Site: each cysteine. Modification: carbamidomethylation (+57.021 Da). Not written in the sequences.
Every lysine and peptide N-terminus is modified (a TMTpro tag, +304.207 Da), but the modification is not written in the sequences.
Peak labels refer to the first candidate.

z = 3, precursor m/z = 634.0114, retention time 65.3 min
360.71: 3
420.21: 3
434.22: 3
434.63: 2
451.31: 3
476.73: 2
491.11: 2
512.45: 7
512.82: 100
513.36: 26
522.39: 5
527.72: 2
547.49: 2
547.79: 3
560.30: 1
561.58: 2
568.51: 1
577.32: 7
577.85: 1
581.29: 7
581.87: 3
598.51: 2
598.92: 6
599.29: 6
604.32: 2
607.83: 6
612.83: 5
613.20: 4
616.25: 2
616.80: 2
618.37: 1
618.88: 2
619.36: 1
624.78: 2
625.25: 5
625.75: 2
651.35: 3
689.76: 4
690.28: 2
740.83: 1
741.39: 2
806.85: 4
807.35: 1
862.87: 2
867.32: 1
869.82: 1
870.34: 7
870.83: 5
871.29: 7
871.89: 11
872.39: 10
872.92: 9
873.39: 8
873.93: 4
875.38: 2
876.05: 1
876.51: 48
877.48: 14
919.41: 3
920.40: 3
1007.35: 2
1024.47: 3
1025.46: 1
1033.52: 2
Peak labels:
m/z 512.82: b5^2+
m/z 876.51: y5
m/z 877.48: y5 iso1
m/z 522.39: y2
m/z 451.31: y1
m/z 651.35: y3
m/z 1024.47: b5
m/z 420.21: b1
m/z 1025.46: b5 iso1
Candidate: DRWFDPQEAK
Match confidence: 99%
Precursor mass error: -0.6 ppm
Explained intensity: 46%
Bond coverage: 5 of 9
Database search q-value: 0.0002
Protein: ATP-dependent Clp protease proteolytic subunit (clpP, A0A291Q7J5)
Protein's organism: Streptomyces formicae
Residues whose order the peaks leave open: R2-D5, P6-Q7

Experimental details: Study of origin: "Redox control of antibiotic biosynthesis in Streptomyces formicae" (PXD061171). The sample analysed here came from Streptomyces formicae. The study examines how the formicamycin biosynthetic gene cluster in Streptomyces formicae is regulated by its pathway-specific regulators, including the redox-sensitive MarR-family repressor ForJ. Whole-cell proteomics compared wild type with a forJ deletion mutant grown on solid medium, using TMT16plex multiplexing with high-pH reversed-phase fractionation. Conditions of this sample: material: whole-cell biomass; medium: SFM agar; time: 5 days growth. Proteolysis: trypsin. Measured on Orbitrap Eclipse (CID). Fragment tolerance: 0.5 m/z.